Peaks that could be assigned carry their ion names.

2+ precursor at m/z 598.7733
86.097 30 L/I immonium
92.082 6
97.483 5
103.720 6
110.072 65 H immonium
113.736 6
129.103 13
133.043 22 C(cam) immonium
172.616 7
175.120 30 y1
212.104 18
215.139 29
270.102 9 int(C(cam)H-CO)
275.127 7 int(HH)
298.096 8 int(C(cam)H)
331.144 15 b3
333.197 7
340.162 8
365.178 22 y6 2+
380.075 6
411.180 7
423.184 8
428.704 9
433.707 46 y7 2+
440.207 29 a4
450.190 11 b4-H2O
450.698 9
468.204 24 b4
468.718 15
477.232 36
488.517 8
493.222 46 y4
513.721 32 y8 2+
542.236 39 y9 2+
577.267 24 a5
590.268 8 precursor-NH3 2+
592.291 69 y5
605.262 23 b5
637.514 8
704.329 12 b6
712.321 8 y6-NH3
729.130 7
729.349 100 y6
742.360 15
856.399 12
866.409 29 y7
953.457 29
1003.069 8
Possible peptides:
* LGC(cam)HHVC(cam)ASR	very strong
Chemical formula: C47H77N19O14S2
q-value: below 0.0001
Observed mass: 1195.532 Da

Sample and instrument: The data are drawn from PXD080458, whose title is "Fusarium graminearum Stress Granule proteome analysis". Organism of origin: Fusarium graminearum. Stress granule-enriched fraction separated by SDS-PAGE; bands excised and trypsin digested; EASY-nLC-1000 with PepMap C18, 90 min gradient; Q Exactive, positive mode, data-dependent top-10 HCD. Sample details: extract: stress granule-enriched fraction. The protease used was trypsin. Note that the instrument was Q Exactive.